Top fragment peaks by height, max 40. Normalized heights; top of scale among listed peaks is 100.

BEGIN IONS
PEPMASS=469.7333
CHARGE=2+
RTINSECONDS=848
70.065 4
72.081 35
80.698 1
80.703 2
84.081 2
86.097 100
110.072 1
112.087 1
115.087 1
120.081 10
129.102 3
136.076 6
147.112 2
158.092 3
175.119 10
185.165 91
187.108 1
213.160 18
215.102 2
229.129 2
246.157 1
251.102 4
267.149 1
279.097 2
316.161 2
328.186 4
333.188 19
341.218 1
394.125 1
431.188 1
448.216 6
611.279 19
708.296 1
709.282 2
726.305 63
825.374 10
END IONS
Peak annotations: 175.119 y1 +R; 246.157 y2 +A; 333.188 y3 +S; 448.216 y4 +D; 611.279 y5 +Y; 726.305 y6 +D; 825.374 y7 +V; 213.160 b2 +LV; 328.186 b3 +D; 158.092 y1-NH3; 229.129 y2-NH3; 316.161 y3-NH3; 431.188 y4-NH3; 708.296 y6-H2O; 709.282 y6-NH3; 185.165 a2; 187.108 int(VD-CO); 215.102 int(VD); 251.102 int(DY-CO); 279.097 int(DY); 394.125 int(DYD); 72.081 immonium V; 86.097 immonium L/I; 112.087 immonium R-NH3; 136.076 immonium Y
Candidates:
- LVDYDSAR	0.99
Molecular formula: C40H63N11O15
Precursor mass error: +1.6 ppm
Intensity explained: 93%
Order not fixed by the main ion series: none

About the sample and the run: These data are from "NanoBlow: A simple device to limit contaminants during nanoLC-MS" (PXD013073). Derived from Mus musculus. Experimental condition: material: brain tryptic digest; dose: 500 ng peptide injected. Protease: trypsin. Note that the data were acquired on Q Exactive with HCD fragmentation.